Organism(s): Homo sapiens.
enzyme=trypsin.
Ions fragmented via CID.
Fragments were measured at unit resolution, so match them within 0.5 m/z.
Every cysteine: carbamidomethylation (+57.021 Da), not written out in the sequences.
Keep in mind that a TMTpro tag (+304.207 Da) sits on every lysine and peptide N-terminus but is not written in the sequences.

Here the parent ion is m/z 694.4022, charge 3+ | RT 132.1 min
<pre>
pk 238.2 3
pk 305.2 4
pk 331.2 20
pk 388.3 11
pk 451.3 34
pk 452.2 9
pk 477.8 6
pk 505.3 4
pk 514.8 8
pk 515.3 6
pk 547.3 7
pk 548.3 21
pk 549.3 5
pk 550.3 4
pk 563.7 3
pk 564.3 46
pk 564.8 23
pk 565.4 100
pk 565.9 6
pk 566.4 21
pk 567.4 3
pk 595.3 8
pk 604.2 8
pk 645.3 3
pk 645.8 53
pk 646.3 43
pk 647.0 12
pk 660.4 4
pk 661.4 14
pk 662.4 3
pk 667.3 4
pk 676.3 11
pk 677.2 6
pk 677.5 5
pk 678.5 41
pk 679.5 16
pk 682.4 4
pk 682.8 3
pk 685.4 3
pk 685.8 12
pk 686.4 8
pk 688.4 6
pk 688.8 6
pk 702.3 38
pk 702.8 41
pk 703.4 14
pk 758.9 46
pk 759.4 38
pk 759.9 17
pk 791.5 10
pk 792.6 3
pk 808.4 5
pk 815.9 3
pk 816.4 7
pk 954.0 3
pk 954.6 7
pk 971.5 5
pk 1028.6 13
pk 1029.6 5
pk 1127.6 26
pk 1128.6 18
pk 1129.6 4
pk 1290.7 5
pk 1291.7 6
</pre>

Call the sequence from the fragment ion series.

The precursor ion (m/z 694.4022, charge 3+) has a neutral mass of 2080.185 Da.

y series, read from the C-terminus, starting from water plus a proton (19.018):
y1 451.3: +432.3 = K(+304.21)
y2 565.4: +114.1 = N
y3 678.5: +113.1 = L/I
y4 791.5: +113.0 = L/I
y5 954.6: +163.1 = Y
The last y ion falls 1126.6 short of MH+, which corresponds to a gap of unknown composition

The b-ion series, read from the N-terminus, with a start of 1.007 (one proton):
b ion 808.4: +807.4 = a mass that would fit A + K(+304.21), after taking off the terminal +304.21
b ion 971.5: +163.1 = Y
b ion 1028.6: +57.1 = G
b ion 1127.6: +99.0 = V
b ion 1290.7: +163.1 = Y

Reading, N- to C-terminus: <807.4>YGVYLLNK (unresolved stretches are given as masses). L = Leu or Ile.

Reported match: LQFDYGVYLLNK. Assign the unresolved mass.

807.4 = (+304.21)-LQFD (calculated 807.445)
Calculated mass 2080.185 Da; observed 2080.185 Da.

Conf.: near certain, 99%
Explained peaks:
y1	451.3
y1 M+1	452.2
y5++	477.8
b6++	514.8
y2-NH3	548.3
y2-NH3 M+1	549.3
b7++	564.3
y2	565.4
b8++	645.8
y3-H2O	660.4
y3-NH3	661.4
y3-NH3 M+1	662.4
b3-NH3	676.3
b3-NH3 M+1	677.2
y3	678.5
y3 M+1	679.5
y9-H2O++	685.8
b9++	702.8
b10++	758.9
y4	791.5
y4 M+1	792.6
b4	808.4
b11++	815.9
y5	954.6
b5	971.5
b6	1028.6
b6 M+1	1029.6
b7	1127.6
b7 M+1	1128.6
b8	1290.7